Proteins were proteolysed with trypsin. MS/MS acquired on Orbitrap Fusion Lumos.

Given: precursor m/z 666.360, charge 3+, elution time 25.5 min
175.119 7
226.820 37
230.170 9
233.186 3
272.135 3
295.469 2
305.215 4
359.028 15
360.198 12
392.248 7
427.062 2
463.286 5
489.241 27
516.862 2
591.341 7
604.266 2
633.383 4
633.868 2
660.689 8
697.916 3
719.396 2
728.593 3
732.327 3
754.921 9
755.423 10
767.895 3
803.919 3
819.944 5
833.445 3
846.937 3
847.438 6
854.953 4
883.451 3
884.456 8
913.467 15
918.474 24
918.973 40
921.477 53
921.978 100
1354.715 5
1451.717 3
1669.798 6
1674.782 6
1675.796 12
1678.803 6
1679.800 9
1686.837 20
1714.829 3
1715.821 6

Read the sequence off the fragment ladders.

At charge 3+, a precursor m/z of 666.360 gives a neutral mass of 1996.058 Da.

y-ion series, C-terminus onward, starting at 19.018 (water plus a proton):
y1 175.119: +156.101 = R
y3 360.198: +185.079 = possibly A + N, or G + Q
y4 489.241: +129.043 = E
y5 604.266: +115.025 = D
y6 732.327: +128.061 = Q
The gap from the last y ion to the whole peptide (MH+) is 1264.74, which corresponds to an unresolved gap

From the N-terminus, the b series, with one proton (1.007) as its origin:
b1 392.248: +391.241 = S with the terminal +304.21
b2 463.286: +71.038 = A
b3 591.341: +128.055 = Q
b4 719.396: +128.055 = Q
b5 833.445: +114.049 = N

Given the precursor mass, the b ion at 833.445 and the y ion at 732.327 break bonds that are 432.30 apart: K(+304.21)

These steps get as far as [+304.2071]-SAQQNK[+304.2071]QDE{185.079}R, leaving the gaps open.

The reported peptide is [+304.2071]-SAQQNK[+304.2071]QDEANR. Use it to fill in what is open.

Gap 185.079 -> AN (185.080)
Whole peptide: calculated 1996.058 Da, measured 1996.058.

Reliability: 0.99
Fragment annotation: y4 at 489.241; y3 at 360.198; b8 2+ 13C at 755.423; b8 2+ at 754.921; p-NH3 3+ at 660.689; b3 at 591.341; y1 at 175.119; b1 at 392.248; b2 at 463.286; tag ion at 305.215; b6 2+ at 633.383; b10 2+ at 854.953; b5 at 833.445; y6 at 732.327; y10 2+ at 767.895; y2-NH3 at 272.135; b4 at 719.396; y5 at 604.266